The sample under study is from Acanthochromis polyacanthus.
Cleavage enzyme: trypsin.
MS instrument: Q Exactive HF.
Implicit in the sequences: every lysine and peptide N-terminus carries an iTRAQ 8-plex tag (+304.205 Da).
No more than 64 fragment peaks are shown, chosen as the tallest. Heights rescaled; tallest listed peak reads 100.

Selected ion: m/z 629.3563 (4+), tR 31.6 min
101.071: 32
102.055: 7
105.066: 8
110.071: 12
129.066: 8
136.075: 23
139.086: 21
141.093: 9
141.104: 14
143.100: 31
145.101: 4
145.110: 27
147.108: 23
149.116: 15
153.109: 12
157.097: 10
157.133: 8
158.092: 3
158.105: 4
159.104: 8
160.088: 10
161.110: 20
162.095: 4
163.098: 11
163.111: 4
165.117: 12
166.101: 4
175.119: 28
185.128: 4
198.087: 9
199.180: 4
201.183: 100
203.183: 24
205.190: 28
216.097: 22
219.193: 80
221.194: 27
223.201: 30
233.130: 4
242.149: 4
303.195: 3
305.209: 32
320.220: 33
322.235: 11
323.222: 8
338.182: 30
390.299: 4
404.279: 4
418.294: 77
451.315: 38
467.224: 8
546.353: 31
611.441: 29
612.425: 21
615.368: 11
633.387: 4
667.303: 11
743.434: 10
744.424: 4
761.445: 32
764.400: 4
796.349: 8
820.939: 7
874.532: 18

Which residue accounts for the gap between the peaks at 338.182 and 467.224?
Delta = 129.042; match: glutamate (E) (residue mass 129.043).

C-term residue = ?
Residue: arginine (R).

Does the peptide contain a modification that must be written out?
The answer is no.

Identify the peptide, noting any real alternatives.
LQSQLLALDKEAEEYR (prob. 99%)

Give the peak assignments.
mz,ion
101.071,Q immonium
102.055,E immonium
136.075,Y immonium
158.092,y1-NH3
175.119,y1
338.182,y2
390.299,a1
418.294,b1
467.224,y3
546.353,b2
633.387,b3
667.303,y5
743.434,b4-H2O
744.424,b4-NH3
761.445,b4
764.400,y10++
796.349,y6
820.939,y11++
874.532,b5

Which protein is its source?
Interferon-induced GTP-binding protein Mx (A0A3Q1GSW4), residues 300 to 315 (other genes whose proteins hold it: 1).

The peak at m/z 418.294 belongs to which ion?
The ion observed at m/z 418.294 is b1. It represents the first residue (L), charge 1+.

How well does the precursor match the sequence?
Calculated m/z: 629.3560; error: +0.4 ppm.